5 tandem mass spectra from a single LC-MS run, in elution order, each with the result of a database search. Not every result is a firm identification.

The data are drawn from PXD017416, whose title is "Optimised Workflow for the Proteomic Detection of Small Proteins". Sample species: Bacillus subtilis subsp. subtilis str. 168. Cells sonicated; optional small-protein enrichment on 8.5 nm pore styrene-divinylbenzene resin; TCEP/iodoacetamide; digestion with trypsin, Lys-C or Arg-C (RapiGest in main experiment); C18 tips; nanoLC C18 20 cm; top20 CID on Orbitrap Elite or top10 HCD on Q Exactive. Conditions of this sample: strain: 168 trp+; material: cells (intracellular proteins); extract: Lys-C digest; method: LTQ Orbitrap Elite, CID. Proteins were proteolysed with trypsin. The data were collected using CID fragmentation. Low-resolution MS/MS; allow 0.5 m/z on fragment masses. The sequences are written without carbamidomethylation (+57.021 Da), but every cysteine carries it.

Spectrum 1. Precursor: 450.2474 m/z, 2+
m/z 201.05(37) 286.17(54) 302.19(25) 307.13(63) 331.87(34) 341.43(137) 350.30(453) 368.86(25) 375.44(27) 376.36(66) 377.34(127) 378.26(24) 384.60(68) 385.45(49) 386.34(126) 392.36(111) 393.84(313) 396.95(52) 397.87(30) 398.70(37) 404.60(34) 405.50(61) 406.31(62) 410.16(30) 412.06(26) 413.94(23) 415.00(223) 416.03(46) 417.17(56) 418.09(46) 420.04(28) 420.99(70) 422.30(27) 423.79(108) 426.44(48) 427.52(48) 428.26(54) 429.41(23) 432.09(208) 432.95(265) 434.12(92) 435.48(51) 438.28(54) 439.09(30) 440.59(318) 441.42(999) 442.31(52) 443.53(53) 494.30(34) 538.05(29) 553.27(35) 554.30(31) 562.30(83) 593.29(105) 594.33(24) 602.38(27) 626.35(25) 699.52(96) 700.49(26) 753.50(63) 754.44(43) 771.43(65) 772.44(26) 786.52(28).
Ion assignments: b2 = 201.05 | y2 = 307.13 | y5²⁺ = 350.30 | b6²⁺ = 377.34 | y6²⁺ = 393.84 | y3 = 406.31 | prec-H2O²⁺ = 441.42 | b4 = 494.30 | y4 = 562.30 | b5 = 593.29 | b5 isotope = 594.33 | y5 = 699.52 | y5 isotope = 700.49 | b6 = 753.50 | y6 = 786.52
Best hit: LSHRVCK
Posterior probability: 85%
Runners-up: none
Explained intensity: 44%
Observed mass: 898.480 Da
Order not shown by the fragments: none

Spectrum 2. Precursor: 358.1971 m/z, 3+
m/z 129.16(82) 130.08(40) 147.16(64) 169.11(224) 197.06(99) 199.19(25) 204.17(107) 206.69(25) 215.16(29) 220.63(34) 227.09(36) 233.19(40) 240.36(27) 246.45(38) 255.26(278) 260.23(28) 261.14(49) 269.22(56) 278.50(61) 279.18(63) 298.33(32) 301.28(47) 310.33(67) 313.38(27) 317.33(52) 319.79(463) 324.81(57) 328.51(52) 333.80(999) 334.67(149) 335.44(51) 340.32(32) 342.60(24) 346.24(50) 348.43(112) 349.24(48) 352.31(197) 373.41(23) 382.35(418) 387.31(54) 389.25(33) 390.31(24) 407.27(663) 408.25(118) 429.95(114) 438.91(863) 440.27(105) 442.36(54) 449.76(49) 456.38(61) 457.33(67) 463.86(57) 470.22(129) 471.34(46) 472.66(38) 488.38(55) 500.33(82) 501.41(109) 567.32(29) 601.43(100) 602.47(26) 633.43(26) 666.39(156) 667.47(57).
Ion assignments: none
Best hit: unknown
Observed mass: 1071.569 Da

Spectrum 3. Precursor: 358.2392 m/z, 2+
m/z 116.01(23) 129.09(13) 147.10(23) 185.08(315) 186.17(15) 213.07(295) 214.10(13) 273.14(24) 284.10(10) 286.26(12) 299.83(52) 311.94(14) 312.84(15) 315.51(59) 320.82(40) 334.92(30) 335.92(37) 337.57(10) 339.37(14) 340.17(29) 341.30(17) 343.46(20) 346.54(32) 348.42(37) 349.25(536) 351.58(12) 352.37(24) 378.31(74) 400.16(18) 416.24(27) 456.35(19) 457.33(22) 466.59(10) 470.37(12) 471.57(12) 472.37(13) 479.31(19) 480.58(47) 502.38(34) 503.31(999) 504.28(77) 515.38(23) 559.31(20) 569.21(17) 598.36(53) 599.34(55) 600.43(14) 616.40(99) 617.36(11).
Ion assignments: y1 = 147.10 | a2 = 185.08 | b2 = 213.07 | prec-H2O²⁺ = 349.25 | y4 = 416.24 | y5 = 503.31 | y5 isotope = 504.28 | y6-H2O = 598.36 | y6-NH3 = 599.34 | y6-NH3 isotope = 600.43 | y6 = 616.40 | y6 isotope = 617.36
Best hit: VLSGLVK
Posterior probability: 70%
Runners-up: none
Observed mass: 714.464 Da

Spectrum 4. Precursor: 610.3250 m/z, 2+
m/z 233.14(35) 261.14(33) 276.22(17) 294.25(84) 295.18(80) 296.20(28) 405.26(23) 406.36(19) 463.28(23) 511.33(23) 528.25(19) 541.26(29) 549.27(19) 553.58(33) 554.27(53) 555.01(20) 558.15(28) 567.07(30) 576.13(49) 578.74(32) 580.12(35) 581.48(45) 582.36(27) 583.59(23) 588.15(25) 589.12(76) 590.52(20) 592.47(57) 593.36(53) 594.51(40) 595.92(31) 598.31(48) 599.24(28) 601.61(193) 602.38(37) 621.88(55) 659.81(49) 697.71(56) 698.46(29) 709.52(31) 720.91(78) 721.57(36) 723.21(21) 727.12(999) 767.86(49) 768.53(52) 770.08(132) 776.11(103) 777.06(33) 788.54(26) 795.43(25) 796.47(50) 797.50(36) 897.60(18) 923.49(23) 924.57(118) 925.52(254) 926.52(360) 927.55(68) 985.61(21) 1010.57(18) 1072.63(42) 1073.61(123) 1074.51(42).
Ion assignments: none
Best hit: unknown
Observed mass: 1218.635 Da

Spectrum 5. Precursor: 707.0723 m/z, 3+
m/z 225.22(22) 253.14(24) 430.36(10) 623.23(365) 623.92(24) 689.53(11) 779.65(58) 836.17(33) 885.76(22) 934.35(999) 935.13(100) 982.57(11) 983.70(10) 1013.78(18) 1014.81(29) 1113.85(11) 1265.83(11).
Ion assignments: none
Best hit: no peptide assigned
Observed mass: 2118.195 Da